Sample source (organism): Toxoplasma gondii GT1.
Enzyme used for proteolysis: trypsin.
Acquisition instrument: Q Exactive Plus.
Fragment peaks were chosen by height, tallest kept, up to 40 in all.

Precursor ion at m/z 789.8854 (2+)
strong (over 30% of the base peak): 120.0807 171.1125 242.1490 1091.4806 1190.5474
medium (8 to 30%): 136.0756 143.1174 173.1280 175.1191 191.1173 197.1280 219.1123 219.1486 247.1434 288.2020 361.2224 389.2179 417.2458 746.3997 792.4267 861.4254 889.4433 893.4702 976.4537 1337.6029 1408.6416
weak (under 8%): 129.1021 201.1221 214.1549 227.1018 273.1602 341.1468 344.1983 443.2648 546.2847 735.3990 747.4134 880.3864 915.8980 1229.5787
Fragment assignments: {"y1": 175.1191, "y2": 288.2020, "y3": 417.2458, "y4": 546.2847, "y6": 746.3997, "y7": 861.4254, "y8": 976.4537, "y9": 1091.4806, "y10": 1190.5474, "y11": 1337.6029, "y12": 1408.6416, "b2": 171.1125, "b3": 242.1490, "b4": 389.2179, "a2": 143.1174, "a3": 214.1549, "a4": 361.2224, "int. SL-CO": 173.1280, "int. AF-CO": 191.1173, "int. SL": 201.1221, "int. AF": 219.1123, "int. FV-CO": 219.1486, "int. FV": 247.1434, "imm(F)": 120.0807}
Likeliest peptide: GLAFVDDDSLEEIR
Posterior probability: 0.99
Error: -0.7 ppm
Cleavages seen: 11 of 13
Protein match: glutamine--tRNA ligase (TGGT1_217460, S7V1H6)
Taxon: Toxoplasma gondii
Observed mass: 1577.756 Da